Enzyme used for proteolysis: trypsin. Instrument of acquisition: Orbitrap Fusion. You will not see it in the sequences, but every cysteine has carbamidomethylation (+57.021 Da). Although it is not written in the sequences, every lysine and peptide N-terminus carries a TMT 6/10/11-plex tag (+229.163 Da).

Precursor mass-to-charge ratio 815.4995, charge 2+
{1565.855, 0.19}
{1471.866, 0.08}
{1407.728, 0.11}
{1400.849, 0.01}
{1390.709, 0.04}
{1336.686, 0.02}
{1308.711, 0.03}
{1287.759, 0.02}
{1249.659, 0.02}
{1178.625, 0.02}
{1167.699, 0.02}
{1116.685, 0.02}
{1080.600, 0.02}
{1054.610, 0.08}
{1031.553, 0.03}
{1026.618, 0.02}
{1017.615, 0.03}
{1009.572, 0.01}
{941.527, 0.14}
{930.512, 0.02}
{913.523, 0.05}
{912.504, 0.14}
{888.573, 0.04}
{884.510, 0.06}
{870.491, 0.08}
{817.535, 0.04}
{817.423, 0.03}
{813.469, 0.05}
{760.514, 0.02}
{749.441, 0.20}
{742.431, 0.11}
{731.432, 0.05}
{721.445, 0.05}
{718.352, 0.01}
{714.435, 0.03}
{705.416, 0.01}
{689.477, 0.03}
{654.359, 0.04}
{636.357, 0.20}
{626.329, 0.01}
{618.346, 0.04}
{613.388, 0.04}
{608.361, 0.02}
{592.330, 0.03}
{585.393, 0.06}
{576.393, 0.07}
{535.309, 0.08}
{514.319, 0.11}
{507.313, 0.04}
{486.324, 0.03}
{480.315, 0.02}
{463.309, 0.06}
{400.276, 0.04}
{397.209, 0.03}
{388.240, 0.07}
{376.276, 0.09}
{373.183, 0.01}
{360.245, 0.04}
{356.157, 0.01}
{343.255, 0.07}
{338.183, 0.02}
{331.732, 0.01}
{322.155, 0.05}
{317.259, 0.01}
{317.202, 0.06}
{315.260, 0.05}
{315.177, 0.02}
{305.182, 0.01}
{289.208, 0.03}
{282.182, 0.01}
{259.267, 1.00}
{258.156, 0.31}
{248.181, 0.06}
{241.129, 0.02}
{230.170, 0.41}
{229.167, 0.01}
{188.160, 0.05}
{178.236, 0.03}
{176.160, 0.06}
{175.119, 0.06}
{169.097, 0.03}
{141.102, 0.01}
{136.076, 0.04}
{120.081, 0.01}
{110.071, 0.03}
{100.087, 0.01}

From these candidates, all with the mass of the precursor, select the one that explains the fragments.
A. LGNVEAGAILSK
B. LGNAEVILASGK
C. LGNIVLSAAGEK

LGNVEAGAILSK (A). Matched b and y ions per candidate: 20 for A, 8 for B and 6 for C.

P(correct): 0.99
Identified fragments:
230.170	tag ion
941.527	b8+
514.319	b3+
742.431	b5+
376.276	y1+
870.491	b7+
1054.610	b9+
576.393	y3+
343.255	b1+
463.309	y2+
585.393	a4+
315.260	a1+
813.469	b6+
817.535	y6+
613.388	b4+
400.276	b2+
888.573	y7+
714.435	a5+
689.477	y4+
486.324	a3+
1017.615	y8+
1167.699	b10+
1287.759	y11+
1116.685	y9+
760.514	y5+
1026.618	a9+
Another precursor seems to contribute: SAFTLYPAIDM(+15.99)R (2+), giving y1+ 175.119, y2+ 322.155, b2+ 388.240, b3+ 535.309, b4+ 636.357, y6+ 718.352, b5+ 749.441, b6+ 912.504, b8+ 1080.600, b10+ 1308.711